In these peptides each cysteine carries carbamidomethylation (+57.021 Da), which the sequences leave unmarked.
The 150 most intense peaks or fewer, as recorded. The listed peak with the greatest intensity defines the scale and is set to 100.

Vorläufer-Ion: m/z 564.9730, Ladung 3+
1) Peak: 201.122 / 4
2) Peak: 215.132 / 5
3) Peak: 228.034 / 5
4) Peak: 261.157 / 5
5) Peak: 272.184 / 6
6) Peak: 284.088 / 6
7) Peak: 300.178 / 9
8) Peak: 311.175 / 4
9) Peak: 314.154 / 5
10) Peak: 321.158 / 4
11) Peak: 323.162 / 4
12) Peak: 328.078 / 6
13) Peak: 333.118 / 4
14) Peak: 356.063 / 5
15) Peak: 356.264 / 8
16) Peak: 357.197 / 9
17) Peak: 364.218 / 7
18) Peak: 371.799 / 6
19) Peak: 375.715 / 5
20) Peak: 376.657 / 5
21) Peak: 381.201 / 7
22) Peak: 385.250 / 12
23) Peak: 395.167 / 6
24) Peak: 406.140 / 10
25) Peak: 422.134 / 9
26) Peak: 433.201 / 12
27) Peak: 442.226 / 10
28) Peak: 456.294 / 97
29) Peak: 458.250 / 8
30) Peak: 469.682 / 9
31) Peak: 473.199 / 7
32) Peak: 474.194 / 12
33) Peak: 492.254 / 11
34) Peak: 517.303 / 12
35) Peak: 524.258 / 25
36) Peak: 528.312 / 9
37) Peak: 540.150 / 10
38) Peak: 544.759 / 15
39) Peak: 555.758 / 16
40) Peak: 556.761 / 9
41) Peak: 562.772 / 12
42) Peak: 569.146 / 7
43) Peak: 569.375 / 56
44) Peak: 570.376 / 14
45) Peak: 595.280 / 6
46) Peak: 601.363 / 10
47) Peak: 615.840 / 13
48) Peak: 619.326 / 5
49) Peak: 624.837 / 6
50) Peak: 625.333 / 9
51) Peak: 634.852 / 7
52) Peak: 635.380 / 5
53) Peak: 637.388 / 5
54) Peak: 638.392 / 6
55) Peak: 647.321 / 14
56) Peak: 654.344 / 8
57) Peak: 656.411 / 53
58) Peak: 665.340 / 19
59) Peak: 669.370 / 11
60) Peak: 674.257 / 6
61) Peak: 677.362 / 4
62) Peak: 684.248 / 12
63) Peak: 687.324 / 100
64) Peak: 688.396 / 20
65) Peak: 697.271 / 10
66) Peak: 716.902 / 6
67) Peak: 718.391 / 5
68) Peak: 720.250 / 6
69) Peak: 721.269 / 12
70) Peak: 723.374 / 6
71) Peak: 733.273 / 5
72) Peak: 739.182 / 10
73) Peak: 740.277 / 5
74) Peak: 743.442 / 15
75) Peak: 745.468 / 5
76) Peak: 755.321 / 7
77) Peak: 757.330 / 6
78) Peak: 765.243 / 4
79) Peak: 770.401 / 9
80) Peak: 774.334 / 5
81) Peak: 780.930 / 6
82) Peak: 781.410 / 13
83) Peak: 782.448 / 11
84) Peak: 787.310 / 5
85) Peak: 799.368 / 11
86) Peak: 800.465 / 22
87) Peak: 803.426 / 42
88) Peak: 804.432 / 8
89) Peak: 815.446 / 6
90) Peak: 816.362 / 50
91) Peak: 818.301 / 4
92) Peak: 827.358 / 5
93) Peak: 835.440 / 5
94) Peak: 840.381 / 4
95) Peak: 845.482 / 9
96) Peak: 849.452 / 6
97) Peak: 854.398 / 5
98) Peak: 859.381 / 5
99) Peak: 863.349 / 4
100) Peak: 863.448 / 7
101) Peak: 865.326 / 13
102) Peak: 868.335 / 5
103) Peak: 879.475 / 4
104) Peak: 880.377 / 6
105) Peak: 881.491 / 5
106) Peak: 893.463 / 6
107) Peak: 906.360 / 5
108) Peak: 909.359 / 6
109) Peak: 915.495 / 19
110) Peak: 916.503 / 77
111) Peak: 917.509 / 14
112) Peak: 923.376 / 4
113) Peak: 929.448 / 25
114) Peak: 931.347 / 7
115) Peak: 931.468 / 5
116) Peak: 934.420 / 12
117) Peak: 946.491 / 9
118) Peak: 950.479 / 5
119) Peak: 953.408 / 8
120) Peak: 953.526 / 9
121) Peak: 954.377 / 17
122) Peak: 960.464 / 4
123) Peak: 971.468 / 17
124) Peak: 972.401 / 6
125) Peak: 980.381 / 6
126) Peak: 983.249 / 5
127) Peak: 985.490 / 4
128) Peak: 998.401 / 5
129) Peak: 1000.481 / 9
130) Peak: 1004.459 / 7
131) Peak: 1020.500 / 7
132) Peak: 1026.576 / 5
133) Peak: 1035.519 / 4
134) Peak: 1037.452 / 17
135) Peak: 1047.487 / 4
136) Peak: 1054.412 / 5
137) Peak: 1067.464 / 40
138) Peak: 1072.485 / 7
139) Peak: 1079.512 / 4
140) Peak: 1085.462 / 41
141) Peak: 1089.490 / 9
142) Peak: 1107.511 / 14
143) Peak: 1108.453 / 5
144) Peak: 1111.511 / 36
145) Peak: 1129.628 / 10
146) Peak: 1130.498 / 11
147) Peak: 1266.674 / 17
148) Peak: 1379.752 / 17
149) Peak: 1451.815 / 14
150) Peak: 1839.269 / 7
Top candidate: NQLAHTLN(+0.98)GSSLALPR
Probability: 0.99
Other contenders: none in contention
Molecular formula: C72H121N23O24; Calculated mass: 1691.8955 Da; Error: +1.0 ppm; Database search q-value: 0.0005
Fragment annotation:
| m/z | ion |
|---|---|
| 456.294 | y4 |
| 569.375 | y5 |
| 656.411 | y6 |
| 800.465 | y8 |
| 915.495 | y9 |
| 665.340 | b6 |
| 1266.674 | y12 |
| 743.442 | y7 |
| 570.376 | y5+i |
| 647.321 | b6-18 |
| 1107.511 | b11-17 |
| 781.410 | y15-17^2 |
| 385.250 | y3 |
| 562.772 | b11^2 |
| 782.448 | y8-18 |
| 669.370 | y13^2 |
| 1129.628 | y11 |
| 625.333 | y12-17^2 |
| 458.250 | y9^2 |
| 381.201 | b7-17^2 |
| 780.930 | y15-18^2 |
| 716.902 | y14-18^2 |
| 638.392 | y6-18 |
| 893.463 | b8 |
| 624.837 | y12-18^2 |
| 950.479 | b9 |

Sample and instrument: The sample was taken from Flavobacterium johnsoniae. Enzyme: trypsin. Mass spectrometer used: timsTOF Pro.